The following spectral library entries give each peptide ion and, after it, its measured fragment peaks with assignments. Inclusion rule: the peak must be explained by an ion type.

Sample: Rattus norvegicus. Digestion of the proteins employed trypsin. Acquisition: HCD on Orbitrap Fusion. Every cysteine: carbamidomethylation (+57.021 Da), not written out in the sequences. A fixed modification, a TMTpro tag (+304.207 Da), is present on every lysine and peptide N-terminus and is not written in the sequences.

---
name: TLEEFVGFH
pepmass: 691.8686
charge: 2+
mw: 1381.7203
peak_mz: [120.081, 156.077, 219.149, 241.082, 243.134, 247.144, 259.093, 285.134, 303.145, 304.165, 305.214, 342.156, 360.166, 378.267, 406.262, 459.235, 491.351, 501.336, 519.346, 606.305, 620.394, 648.389, 749.436, 777.431, 896.504, 906.487, 924.499, 995.571, 1023.568, 1080.588]
ab: [41, 100, 2, 1, 2, 1, 2, 8, 8, 1, 6, 1, 10, 2, 14, 2, 2, 2, 10, 1, 2, 20, 6, 45, 8, 2, 18, 2, 4, 5]
ann: ["Imm-F", "y1+", "int FV-CO", "int EE-H2O", "int LE", "int FV", "int EE", "y2-H2O+", "y2+", "int FVG", "whole tag", "y3-H2O+", "y3+", "a1+", "b1+", "y4+", "a2+", "b2-H2O+", "b2+", "y5+", "a3+", "b3+", "a4+", "b4+", "a5+", "b5-H2O+", "b5+", "a6+", "b6+", "b7+"]
Chance of being right: 0.99

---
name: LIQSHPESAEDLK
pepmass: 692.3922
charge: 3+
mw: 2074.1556
peak_mz: [159.076, 197.103, 199.108, 225.098, 227.102, 235.119, 270.108, 288.119, 296.124, 305.214, 314.134, 385.171, 390.303, 403.146, 418.298, 433.264, 442.269, 451.319, 503.387, 514.214, 531.382, 555.317, 564.404, 589.828, 629.241, 631.445, 659.441, 679.431, 718.478, 728.462, 746.472, 756.386, 790.464, 808.473, 855.536, 865.521, 879.510, 883.532, 966.543, 1095.582, 1192.637]
ab: [6, 20, 34, 3, 33, 7, 3, 3, 10, 26, 23, 4, 27, 5, 100, 8, 12, 70, 8, 8, 76, 7, 59, 6, 16, 6, 69, 28, 12, 37, 62, 6, 6, 18, 21, 11, 11, 17, 20, 4, 16]
ann: ["int SA", "int SH-CO", "int PE-CO", "int SH", "int PE", "int HP", "int ESA-H2O", "int ESA", "int PES-H2O", "whole tag", "int PES", "int PESA", "a1+", "int SAED", "b1+", "b5-H2O++", "b5++", "y1+", "a2+", "int PESAE", "b2+", "b7++", "y2+", "b8-H2O++", "int PESAED", "a3+", "b3+", "y3+", "a4+", "b4-H2O+", "b4+", "b11++", "y4-H2O+", "y4+", "a5+", "b5-H2O+", "y5+", "b5+", "y6+", "y7+", "y8+"]
Chance of being right: 0.99